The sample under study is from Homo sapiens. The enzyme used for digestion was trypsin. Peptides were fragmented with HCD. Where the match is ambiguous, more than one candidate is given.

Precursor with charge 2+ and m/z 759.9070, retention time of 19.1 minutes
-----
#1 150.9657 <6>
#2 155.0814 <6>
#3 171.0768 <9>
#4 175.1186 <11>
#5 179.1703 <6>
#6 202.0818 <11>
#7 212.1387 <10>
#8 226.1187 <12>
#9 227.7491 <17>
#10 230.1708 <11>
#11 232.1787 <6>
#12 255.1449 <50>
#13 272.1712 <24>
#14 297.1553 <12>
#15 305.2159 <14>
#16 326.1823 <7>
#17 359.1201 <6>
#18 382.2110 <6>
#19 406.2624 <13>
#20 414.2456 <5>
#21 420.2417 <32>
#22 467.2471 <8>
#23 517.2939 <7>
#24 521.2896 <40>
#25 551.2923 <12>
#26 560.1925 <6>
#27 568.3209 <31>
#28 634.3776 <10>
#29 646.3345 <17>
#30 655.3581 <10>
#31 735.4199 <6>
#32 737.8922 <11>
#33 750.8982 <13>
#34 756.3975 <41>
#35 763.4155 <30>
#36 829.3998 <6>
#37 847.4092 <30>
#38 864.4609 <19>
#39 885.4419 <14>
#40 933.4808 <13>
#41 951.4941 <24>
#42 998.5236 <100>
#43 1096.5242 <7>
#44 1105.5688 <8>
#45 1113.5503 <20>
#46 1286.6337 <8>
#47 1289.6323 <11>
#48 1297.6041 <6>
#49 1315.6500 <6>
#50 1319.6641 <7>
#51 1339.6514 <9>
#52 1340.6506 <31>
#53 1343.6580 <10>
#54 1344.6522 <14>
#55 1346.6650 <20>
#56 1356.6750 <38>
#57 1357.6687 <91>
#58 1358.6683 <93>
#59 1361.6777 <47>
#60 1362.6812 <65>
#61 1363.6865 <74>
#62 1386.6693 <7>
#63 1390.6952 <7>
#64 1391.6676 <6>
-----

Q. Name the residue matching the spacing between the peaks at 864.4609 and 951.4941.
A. The distance between the peaks is 87.0332, which fits the residue mass of serine (S), 87.0320.

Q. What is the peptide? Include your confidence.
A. [TMTpro]-TDLETSPGAAPR (confident, 99%)

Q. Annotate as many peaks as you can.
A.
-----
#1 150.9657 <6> [n/a]
#2 155.0814 <6> [n/a]
#3 171.0768 <9> [n/a]
#4 175.1186 <11> [y1]
#5 179.1703 <6> [n/a]
#6 202.0818 <11> [n/a]
#7 212.1387 <10> [n/a]
#8 226.1187 <12> [PGA internal]
#9 227.7491 <17> [n/a]
#10 230.1708 <11> [n/a]
#11 232.1787 <6> [n/a]
#12 255.1449 <50> [y2-NH3]
#13 272.1712 <24> [y2]
#14 297.1553 <12> [PGAA internal]
#15 305.2159 <14> [cleaved tag]
#16 326.1823 <7> [y3-NH3]
#17 359.1201 <6> [n/a]
#18 382.2110 <6> [n/a]
#19 406.2624 <13> [b1]
#20 414.2456 <5> [y4]
#21 420.2417 <32> [n/a]
#22 467.2471 <8> [n/a]
#23 517.2939 <7> [n/a]
#24 521.2896 <40> [b2]
#25 551.2923 <12> [y6-NH3]
#26 560.1925 <6> [n/a]
#27 568.3209 <31> [y6]
#28 634.3776 <10> [b3]
#29 646.3345 <17> [n/a]
#30 655.3581 <10> [y7]
#31 735.4199 <6> [a4]
#32 737.8922 <11> [n/a]
#33 750.8982 <13> [precursor-H2O++]
#34 756.3975 <41> [y8]
#35 763.4155 <30> [b4]
#36 829.3998 <6> [n/a]
#37 847.4092 <30> [n/a]
#38 864.4609 <19> [b5]
#39 885.4419 <14> [y9]
#40 933.4808 <13> [b6-H2O]
#41 951.4941 <24> [b6]
#42 998.5236 <100> [y10]
#43 1096.5242 <7> [y11-NH3]
#44 1105.5688 <8> [b8]
#45 1113.5503 <20> [y11]
#46 1286.6337 <8> [n/a]
#47 1289.6323 <11> [n/a]
#48 1297.6041 <6> [n/a]
#49 1315.6500 <6> [n/a]
#50 1319.6641 <7> [n/a]
#51 1339.6514 <9> [n/a]
#52 1340.6506 <31> [n/a]
#53 1343.6580 <10> [n/a]
#54 1344.6522 <14> [n/a]
#55 1346.6650 <20> [n/a]
#56 1356.6750 <38> [n/a]
#57 1357.6687 <91> [n/a]
#58 1358.6683 <93> [n/a]
#59 1361.6777 <47> [n/a]
#60 1362.6812 <65> [n/a]
#61 1363.6865 <74> [n/a]
#62 1386.6693 <7> [n/a]
#63 1390.6952 <7> [n/a]
#64 1391.6676 <6> [n/a]
-----

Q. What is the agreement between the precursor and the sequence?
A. The expected m/z is 759.9078, making the error -1.0 ppm.